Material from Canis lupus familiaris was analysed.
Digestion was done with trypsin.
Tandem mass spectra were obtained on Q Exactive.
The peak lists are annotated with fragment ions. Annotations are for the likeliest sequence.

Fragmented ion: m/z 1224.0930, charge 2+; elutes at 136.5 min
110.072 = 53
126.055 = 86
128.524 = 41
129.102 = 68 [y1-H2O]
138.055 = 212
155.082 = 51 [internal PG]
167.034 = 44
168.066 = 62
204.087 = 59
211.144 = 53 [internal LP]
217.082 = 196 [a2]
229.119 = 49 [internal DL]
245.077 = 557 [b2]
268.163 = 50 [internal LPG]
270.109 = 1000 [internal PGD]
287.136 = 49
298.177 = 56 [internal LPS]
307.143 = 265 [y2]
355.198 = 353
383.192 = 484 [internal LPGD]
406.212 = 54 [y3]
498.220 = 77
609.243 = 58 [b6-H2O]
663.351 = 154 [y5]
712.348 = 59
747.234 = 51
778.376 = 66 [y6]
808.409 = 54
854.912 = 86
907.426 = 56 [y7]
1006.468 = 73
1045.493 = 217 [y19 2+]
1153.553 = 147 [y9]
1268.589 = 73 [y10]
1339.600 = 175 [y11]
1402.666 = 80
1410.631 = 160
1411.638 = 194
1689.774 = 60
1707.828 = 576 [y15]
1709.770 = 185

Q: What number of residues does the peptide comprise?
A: It contains 22 residues.

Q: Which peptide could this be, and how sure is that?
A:
  DELPGDLPSLAADFVEDKEVC[Carbamidomethyl]K | 99%